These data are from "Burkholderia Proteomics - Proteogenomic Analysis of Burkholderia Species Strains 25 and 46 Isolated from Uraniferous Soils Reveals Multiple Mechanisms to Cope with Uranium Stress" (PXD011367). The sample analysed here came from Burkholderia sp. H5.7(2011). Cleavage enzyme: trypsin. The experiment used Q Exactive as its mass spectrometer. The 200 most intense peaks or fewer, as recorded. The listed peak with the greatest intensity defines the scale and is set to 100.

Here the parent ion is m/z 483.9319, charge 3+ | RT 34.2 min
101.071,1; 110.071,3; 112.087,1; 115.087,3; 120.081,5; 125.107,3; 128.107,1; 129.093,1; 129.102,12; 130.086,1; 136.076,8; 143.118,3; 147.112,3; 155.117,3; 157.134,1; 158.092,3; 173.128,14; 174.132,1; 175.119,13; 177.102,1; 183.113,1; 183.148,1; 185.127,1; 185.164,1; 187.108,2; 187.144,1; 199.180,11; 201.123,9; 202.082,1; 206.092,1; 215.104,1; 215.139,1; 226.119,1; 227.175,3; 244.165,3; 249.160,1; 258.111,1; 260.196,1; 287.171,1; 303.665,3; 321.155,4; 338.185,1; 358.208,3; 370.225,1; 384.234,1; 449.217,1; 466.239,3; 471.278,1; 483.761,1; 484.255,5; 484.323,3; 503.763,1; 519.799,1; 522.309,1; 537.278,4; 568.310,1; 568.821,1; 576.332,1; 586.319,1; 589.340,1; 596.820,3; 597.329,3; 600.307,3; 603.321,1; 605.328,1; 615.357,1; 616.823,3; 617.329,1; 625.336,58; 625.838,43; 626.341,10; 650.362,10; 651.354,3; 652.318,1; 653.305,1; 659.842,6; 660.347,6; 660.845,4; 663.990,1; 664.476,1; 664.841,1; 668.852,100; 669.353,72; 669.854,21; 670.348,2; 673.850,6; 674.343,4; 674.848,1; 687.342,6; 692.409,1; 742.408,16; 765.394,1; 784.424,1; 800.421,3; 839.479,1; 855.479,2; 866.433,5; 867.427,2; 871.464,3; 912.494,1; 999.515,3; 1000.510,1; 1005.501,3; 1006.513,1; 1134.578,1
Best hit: LSGGIRTDLAQYR
Assignment confidence: near certain, 99%
Theoretical neutral mass: 1448.7736 Da
Error: +0.2 ppm
Explained intensity: 72%
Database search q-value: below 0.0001
Peaks accounted for:
ion	m/z
y1	175.119
y2	338.185
y3	466.239
y4	537.278
y5	650.362
y6	765.394
y7	866.433
y9^2	568.310
y10^2	596.820
y11^2	625.336
y12^2	668.852
b2	201.123
b8	800.421
y1-NH3	158.092
y2-NH3	321.155
y3-NH3	449.217
y8-NH3	1005.501
y11-NH3^2	616.823
y12-H2O^2	659.842
y12-NH3^2	660.347
b2-H2O	183.113
a2	173.128
int(LA-CO)	157.134
int(LA)	185.127
int(SGG)	202.082
int(GGIR)	384.234
Q immonium	101.071
R-NH3 immonium	112.087
Y immonium	136.076
a2 iso1	174.132
y11-NH3^2 iso1	617.329
y11^2 iso1	625.838
y11^2 iso2	626.341
y12-NH3^2 iso1	660.845
y12^2 iso1	669.353
y12^2 iso2	669.854
y8-NH3 iso1	1006.513